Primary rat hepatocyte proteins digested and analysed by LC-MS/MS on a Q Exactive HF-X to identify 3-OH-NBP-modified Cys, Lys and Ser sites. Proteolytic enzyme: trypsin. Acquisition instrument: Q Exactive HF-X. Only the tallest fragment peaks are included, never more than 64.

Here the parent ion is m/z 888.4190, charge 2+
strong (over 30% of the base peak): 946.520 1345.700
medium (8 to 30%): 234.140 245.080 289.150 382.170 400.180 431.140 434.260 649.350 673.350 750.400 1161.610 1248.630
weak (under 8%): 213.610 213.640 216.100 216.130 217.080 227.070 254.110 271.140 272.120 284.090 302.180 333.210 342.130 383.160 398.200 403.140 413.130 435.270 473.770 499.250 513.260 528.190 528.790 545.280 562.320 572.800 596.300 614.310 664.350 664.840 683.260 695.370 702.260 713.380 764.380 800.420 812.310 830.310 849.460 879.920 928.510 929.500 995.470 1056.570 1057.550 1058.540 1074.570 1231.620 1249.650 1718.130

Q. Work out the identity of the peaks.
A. 333.21 = y3; 434.26 = y4; 562.32 = y5; 649.35 = y6; 750.40 = y7; 849.46 = y8; 946.52 = y9; 473.77 = y9++; 1074.57 = y10; 1161.61 = y11; 1248.63 = y12; 1345.70 = y13; 673.35 = y13++; 431.14 = b4; 528.19 = b5; 702.26 = b7; 830.31 = b8; 216.13 = y2-H2O; 928.51 = y9-H2O; 929.50 = y9-NH3; 1056.57 = y10-H2O; 1057.55 = y10-NH3; 528.79 = y10-H2O++; 572.80 = y11-NH3++; 1231.62 = y12-NH3; 664.35 = y13-H2O++; 664.84 = y13-NH3++; 284.09 = b3-H2O; 413.13 = b4-H2O; 812.31 = b8-H2O; 879.92 = precursor-NH3++; 342.13 = internal DEP; 400.18 = internal PSSQ; 596.30 = internal PSSQPV; 614.31 = internal PVTSQT

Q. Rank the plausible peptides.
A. GEDEPSSQPVTSQTVSK - very strong, 99%

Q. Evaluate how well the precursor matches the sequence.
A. The error is +0.8 ppm relative to the theoretical m/z of 888.4183.